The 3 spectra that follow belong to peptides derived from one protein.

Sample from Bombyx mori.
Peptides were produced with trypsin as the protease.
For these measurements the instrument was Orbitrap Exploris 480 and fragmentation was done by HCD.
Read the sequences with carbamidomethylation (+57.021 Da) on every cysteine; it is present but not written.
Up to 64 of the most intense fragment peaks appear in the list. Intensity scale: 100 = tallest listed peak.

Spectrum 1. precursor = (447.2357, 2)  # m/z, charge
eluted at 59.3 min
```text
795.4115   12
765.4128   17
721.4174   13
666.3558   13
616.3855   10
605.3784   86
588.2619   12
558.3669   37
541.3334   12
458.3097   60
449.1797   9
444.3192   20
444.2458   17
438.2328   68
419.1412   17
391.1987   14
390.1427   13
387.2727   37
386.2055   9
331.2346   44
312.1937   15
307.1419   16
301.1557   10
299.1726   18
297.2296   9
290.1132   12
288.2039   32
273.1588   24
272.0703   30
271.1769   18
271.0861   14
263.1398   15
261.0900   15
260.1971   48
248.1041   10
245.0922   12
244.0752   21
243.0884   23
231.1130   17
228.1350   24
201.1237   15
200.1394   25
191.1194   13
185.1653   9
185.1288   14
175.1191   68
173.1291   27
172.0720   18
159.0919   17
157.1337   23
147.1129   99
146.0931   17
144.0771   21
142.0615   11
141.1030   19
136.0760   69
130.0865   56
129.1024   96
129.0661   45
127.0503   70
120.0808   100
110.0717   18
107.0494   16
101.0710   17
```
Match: QCFAVLR, 99%
Annotation: 175.12 y1 +R; 288.20 y2 +L; 387.27 y3 +V; 458.31 y4 +A; 605.38 y5 +F; 765.41 y6 +C; 271.18 y2-NH3; 271.09 b2-H2O; 272.07 b2-NH3; 419.14 b3-NH3; 588.26 b5-H2O; 101.07 a1; 438.23 precursor-H2O(2+); 120.08 F immonium

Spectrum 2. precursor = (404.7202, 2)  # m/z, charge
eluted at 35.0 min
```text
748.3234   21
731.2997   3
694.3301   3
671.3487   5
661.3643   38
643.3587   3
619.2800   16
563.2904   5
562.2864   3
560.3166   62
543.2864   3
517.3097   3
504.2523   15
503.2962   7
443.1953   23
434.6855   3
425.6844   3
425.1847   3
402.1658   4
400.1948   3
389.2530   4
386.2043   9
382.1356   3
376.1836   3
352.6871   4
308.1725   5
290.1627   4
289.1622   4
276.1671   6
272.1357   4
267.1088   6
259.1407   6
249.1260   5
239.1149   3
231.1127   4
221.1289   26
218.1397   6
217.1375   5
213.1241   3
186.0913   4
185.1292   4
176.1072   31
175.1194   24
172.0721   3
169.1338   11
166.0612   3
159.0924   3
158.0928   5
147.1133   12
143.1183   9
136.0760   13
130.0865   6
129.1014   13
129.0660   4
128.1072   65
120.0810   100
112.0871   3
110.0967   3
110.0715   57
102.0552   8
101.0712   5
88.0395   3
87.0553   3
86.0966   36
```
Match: FTGNITR, 99%
Annotation: 175.12 y1 +R; 276.17 y2 +T; 389.25 y3 +I; 503.30 y4 +N; 560.32 y5 +G; 661.36 y6 +T; 249.13 b2 +FT; 158.09 y1-NH3; 259.14 y2-NH3; 543.29 y5-NH3; 643.36 y6-H2O; 231.11 b2-H2O; 221.13 a2; 172.07 int GN; 386.20 int TGNI; 86.10 L/I immonium; 87.06 N immonium; 112.09 R-NH3 immonium; 120.08 F immonium

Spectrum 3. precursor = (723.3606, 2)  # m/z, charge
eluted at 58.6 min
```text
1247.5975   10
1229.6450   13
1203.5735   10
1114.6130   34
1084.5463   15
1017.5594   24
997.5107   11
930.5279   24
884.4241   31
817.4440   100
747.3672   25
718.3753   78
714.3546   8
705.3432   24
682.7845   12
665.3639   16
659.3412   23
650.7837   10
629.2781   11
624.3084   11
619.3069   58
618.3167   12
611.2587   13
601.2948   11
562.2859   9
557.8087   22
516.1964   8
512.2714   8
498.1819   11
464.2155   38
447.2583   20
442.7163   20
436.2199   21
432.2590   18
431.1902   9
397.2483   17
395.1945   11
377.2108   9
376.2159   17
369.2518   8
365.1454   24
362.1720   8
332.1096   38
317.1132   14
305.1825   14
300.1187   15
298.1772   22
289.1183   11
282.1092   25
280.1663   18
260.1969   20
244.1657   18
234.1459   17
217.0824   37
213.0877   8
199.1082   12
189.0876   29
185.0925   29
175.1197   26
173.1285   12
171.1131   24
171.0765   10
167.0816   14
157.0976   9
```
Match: SEDPSIVVGDAAASK, 99%
Annotation: 234.15 y2 +SK; 305.18 y3 +A; 376.22 y4 +A; 447.26 y5 +A; 562.29 y6 +D; 619.31 y7 +G; 718.38 y8 +V; 817.44 y9 +V; 930.53 y10 +I; 1017.56 y11 +S; 1114.61 y12 +P; 557.81 y12(2+); 1229.65 y13 +D; 217.08 b2 +SE; 332.11 b3 +D; 516.20 b5 +PS; 629.28 b6 +I; 601.29 y7-H2O; 498.18 b5-H2O; 189.09 a2; 714.35 precursor-H2O(2+); 157.10 int VG; 167.08 int PS-H2O; 185.09 int PS; 213.09 int DP; 280.17 int PSI-H2O; 282.11 int DPS-H2O; 298.18 int PSI; 300.12 int DPS; 369.25 int IVVG; 397.25 int PSIV

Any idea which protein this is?
Aspartate--tRNA ligase, cytoplasmic (A0A8R2M3E1).

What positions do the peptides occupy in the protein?
SEDPSIVVGDAAASK (4-18), QCFAVLR (104-110), FTGNITR (135-141).

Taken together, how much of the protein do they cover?
5% of the sequence (29 out of 533 residues).